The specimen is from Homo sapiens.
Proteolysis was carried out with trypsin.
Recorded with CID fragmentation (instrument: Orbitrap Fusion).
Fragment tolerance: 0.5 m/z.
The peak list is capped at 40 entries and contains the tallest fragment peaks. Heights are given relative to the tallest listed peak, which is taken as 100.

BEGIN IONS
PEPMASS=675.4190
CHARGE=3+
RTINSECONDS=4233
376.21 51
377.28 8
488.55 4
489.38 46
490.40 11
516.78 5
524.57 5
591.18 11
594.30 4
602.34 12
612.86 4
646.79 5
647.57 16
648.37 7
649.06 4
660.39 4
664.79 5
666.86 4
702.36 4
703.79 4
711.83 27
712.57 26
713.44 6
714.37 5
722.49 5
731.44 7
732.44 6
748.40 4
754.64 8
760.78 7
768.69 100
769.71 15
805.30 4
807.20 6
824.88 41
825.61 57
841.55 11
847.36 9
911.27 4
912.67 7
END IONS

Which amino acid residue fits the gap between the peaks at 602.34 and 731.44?
Spacing 129.10 -> glutamate (E), residue mass 129.04.

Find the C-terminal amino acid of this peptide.
K = lysine.

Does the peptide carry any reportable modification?
Yes. Modification list: a TMT 6/10/11-plex tag on the N-terminus and a TMT 6/10/11-plex tag on K13.

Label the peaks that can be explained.
768.69	b11++
376.21	y1
489.38	y2
824.88	b12++
711.83	b10++
647.57	b9++
602.34	y3
591.18	b8++
490.40	y2 isotope
841.55	b5 or y12++
377.28	y1 isotope
731.44	y4
649.06	y9++

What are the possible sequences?
  (tmt)-LQEQLPELLEIIK(tmt)	confident, 99%